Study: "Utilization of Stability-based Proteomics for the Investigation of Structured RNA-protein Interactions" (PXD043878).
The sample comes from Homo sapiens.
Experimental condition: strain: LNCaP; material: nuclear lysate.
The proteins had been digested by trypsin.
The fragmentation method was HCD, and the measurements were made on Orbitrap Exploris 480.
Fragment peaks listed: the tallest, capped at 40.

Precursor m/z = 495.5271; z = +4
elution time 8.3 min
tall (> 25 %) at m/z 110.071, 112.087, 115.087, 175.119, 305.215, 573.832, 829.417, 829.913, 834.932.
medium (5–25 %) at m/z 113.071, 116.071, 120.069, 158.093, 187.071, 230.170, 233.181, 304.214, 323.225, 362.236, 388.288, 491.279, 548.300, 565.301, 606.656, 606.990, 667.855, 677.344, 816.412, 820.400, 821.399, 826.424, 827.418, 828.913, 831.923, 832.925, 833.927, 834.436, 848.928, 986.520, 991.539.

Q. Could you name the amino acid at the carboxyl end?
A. Arginine (R).

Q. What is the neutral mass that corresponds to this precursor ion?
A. 1978.079 Da, from (m/z − 1.00728) × 4.

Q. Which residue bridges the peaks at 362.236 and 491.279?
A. The spacing comes out at 129.043. That corresponds to glutamate (E), residue mass 129.043.

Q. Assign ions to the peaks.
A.
y1 +R 175.119
y2(2+) +K[TMTpro] 304.214
y7(2+) 573.832
b1 +[TMTpro]-G 362.236
b2 +E 491.279
b3 +G 548.300
b4 +E 677.344
b8(2+) 565.301
y1-17 158.093
b5-17 816.412
R-17 immonium 112.087
tag ion 305.215

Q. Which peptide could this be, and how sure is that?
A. [TMTpro]-GEGERPAQNEK[TMTpro]R
How sure: 0.99
Not ruled out: nothing close

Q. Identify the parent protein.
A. Heterogeneous nuclear ribonucleoprotein M (HNRNPM, P52272), residues 38 to 49.